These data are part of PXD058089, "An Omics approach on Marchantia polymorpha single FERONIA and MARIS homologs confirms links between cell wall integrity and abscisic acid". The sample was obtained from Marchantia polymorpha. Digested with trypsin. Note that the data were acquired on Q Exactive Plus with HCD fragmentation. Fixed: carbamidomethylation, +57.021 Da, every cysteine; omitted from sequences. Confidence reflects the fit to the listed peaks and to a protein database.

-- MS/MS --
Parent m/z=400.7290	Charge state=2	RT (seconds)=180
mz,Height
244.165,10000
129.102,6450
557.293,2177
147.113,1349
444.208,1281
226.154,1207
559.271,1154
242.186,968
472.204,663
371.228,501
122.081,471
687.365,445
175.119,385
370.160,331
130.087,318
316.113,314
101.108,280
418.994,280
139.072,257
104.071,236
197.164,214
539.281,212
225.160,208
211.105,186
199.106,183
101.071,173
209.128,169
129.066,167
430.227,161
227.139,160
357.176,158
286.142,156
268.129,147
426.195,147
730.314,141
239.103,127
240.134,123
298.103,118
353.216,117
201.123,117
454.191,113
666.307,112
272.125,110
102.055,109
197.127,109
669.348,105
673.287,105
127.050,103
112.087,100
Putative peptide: LKEADPK, 99%
Modified residues: none
Theoretical neutral mass: 799.4440 Da
Error: -0.7 ppm
Matched intensity: 83%
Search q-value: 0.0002
Precursor neutral mass: 799.443 Da
Residues whose order the peaks leave open: A4-D5
Peak annotations: 244.165 y2 | 129.102 y1-H2O | 557.293 b5 | 147.113 y1 | 444.208 KEAD internal | 226.154 y2-H2O | 559.271 y5 | 242.186 b2 | 371.228 b3 | 687.365 y6 | 130.087 y1-NH3 | 316.113 EAD internal | 101.108 Imm-K | 539.281 b5-H2O | 225.160 b2-NH3 | 430.227 y4 | 227.139 y2-NH3 | 298.103 EAD-H2O internal | 353.216 b3-H2O | 102.055 Imm-E | 669.348 y6-H2O